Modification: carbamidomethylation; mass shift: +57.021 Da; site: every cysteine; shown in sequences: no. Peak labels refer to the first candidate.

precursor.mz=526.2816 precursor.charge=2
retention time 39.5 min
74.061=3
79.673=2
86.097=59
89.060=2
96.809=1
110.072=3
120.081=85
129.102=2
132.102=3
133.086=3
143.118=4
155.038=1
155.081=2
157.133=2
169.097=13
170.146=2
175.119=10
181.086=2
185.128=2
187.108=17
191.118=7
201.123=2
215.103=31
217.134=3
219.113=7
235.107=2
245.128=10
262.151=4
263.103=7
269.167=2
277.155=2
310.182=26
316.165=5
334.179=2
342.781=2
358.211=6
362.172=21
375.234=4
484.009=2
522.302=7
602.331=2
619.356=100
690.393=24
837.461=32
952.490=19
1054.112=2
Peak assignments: 175.119 -> y1, 262.151 -> y2, 375.234 -> y3, 522.302 -> y4, 619.356 -> y5, 310.182 -> y5^2+, 690.393 -> y6, 837.461 -> y7, 952.490 -> y8, 215.103 -> b2, 362.172 -> b3, 358.211 -> y3-NH3, 602.331 -> y5-NH3, 187.108 -> a2, 334.179 -> a3, 169.097 -> internal-AP, 191.118 -> internal-FA-CO, 201.123 -> internal-LS, 217.134 -> internal-PF-CO, 219.113 -> internal-FA, 235.107 -> internal-DF-CO, 245.128 -> internal-PF, 263.103 -> internal-DF, 316.165 -> internal-FAP, 86.097 -> immonium L/I, 120.081 -> immonium F
Ranking:
#1 VDFAPFLSR (prob. 0.99)
PTMs: none
Molecular formula: C50H74N12O13
Mass error: -1.1 ppm
Measured neutral mass: 1050.549 Da
Residues the ladder does not order: none

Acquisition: The analysed material came from Homo sapiens. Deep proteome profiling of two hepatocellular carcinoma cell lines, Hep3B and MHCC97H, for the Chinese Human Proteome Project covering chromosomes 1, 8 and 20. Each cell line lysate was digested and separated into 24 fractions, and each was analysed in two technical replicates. Sample details: run type: fraction series; strain: Hep3B; material: cells; health: hepatocellular carcinoma; method: Q Exactive, data-dependent LC-MS/MS; fraction: fraction 15. The experiment used HCD for fragmentation.